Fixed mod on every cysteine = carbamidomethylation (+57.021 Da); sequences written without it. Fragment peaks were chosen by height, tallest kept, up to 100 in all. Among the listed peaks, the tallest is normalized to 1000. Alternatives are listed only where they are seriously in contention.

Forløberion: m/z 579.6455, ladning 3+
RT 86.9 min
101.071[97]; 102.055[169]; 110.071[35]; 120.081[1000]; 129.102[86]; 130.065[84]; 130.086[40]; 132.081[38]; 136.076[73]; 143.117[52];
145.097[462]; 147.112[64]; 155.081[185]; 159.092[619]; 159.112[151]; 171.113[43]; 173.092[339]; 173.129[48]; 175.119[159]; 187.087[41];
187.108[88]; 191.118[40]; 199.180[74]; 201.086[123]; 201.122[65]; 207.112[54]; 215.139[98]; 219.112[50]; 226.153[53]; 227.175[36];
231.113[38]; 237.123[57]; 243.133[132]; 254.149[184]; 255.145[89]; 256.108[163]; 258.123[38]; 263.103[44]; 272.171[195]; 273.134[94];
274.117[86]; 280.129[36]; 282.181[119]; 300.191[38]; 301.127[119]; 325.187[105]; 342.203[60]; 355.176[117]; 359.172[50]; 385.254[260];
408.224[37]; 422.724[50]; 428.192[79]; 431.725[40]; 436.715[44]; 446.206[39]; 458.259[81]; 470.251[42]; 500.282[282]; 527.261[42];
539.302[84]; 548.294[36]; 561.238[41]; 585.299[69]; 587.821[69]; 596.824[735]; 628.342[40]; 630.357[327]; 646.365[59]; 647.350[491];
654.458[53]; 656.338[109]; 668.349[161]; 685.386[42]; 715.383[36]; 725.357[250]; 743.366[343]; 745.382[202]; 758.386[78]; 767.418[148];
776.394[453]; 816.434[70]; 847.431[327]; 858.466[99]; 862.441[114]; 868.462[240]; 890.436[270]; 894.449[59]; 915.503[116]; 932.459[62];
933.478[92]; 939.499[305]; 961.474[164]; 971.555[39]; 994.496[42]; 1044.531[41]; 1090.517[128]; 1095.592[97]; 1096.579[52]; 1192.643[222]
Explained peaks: y1 = 175.12, y4 = 539.30, y5 = 668.35, y6 = 767.42, y7 = 868.46, y8 = 939.50, y8++ = 470.25, y10 = 1095.59, y10++ = 548.29, y11 = 1192.64, y11++ = 596.82, y12++ = 646.37, b2 = 173.09, b3 = 359.17, b4 = 446.21, b14++ = 725.36, y11-H2O++ = 587.82, b2-H2O = 155.08, b4-H2O = 428.19, b5-H2O = 527.26, a2 = 145.10, int. VPG = 254.15, int. PGVA = 325.19, immonium E = 102.06, immonium H = 110.07, immonium W = 159.09
Best match: TAWSVPGVATVENHIR (0.90)
Molecular formula: C77H121N23O23; Calculated monoisotopic mass: 1735.9006 Da; Precursor mass error: +8.1 ppm; Share of listed intensity explained: 36%; Bonds covered: 12 of 15; Neutral mass: 1735.915 Da
Probably co-isolated: VSLLDPSASIR, charge 2, m/z 579.33; its peaks: b2 = 187.11, b3 = 300.19, y6 = 630.36, y7 = 745.38, y8 = 858.47, y9 = 971.56

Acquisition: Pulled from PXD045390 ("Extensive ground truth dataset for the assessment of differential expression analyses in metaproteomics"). The digest was prepared with trypsin. The peptide ions were fragmented by HCD; the mass spectrometer was Orbitrap Exploris 480.